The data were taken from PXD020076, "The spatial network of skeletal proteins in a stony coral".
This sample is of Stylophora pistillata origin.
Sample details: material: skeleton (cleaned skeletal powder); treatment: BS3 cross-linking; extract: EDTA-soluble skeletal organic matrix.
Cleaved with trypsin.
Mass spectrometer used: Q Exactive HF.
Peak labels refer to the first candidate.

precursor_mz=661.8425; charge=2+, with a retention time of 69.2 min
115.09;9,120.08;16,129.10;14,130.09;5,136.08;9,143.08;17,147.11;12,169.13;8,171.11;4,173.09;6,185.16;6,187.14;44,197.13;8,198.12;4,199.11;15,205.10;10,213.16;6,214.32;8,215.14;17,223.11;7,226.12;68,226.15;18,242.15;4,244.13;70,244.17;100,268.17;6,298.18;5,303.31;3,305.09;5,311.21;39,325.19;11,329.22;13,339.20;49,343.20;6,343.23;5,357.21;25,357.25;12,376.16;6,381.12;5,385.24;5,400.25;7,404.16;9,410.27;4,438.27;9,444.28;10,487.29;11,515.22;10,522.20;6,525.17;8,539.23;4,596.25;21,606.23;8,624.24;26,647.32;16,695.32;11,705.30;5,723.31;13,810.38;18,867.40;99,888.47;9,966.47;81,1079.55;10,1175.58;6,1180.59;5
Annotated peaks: a2 (115.09), y1-H2O (129.10), y1-NH3 (130.09), Imm-Y (136.08), b2 (143.08), y1 (147.11), internal-VP-CO (169.13), internal-AT (173.09), internal-IV-CO (185.16), internal-TI-CO (187.14), internal-VP (197.13), internal-IV (213.16), internal-TI (215.14), b3-H2O (226.12), y2-H2O (226.15), b3 (244.13), y2 (244.17), internal-C(cam)SG (305.09), a4 (329.22), b4-H2O (339.20), y3 (343.23), b4 (357.21), internal-GYC(cam) (381.12), internal-ATIV (385.24), y4 (400.25), internal-C(cam)SGV (404.16), b5-H2O (438.27), y5 (487.29), y6 (647.32), y7 (810.38), y8 (867.40), y9 (966.47), y10 (1079.55), y11 (1180.59)
Plausible peptides:
1) AATIVGYC(cam)SGVPK | 0.99
PTMs: carbamidomethylation on C8
Molecular formula: C58H95N15O18S
Precursor error: +0.3 ppm
Matched intensity: 72%
Bond coverage: 11 of 12
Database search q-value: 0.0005
From protein: Collagen triple helix repeat-containing protein 1 (Cthrc1, A0A2B4SSN4)
Location: 162-174